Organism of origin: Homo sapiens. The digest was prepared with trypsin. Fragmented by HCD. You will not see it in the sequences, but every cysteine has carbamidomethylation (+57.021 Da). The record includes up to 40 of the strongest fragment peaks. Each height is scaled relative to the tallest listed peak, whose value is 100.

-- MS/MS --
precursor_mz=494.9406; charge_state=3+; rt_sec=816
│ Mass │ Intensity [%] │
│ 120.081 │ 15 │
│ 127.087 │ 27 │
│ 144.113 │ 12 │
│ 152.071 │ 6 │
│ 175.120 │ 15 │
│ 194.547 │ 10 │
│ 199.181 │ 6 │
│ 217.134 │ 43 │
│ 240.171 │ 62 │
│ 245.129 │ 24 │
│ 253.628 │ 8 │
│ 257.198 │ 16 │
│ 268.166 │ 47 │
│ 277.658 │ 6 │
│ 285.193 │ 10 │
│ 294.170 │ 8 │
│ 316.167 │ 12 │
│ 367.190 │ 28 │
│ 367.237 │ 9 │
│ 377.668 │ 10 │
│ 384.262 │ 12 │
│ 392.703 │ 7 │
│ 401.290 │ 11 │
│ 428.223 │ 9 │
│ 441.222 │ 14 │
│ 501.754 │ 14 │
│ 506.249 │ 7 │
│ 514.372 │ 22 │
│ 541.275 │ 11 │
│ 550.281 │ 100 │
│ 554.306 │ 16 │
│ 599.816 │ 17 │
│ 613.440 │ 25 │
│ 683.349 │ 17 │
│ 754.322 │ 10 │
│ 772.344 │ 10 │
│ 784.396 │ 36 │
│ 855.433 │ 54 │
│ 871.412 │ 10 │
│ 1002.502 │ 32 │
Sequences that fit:
1. [+43.0058]-KLVPFATELHER 0.99
Modified residues: carbamylation on the N-terminus
Formula: C67H107N19O19
Precursor error: +0.6 ppm
Share of listed intensity explained: 71%
Backbone bonds with an ion: 9 of 11
Protein match: Apolipoprotein A-IV (APOA4, P06727)
Measured neutral mass: 1481.800 Da
Labelled peaks:
ion	m/z
y1	175.12
y3	441.22
y4	554.31
y4(2+)	277.66
y5	683.35
y6	784.40
y6(2+)	392.70
y7	855.43
y7(2+)	428.22
y8	1002.50
y8(2+)	501.75
y9(2+)	550.28
y9(3+)	367.19
y10(2+)	599.82
b2	285.19
b3	384.26
y9-H2O(2+)	541.28
b2-NH3	268.17
b3-NH3	367.24
a1	144.11
a2	257.20
internal-PF-CO	217.13
internal-PF	245.13
internal-PFA	316.17
imm F	120.08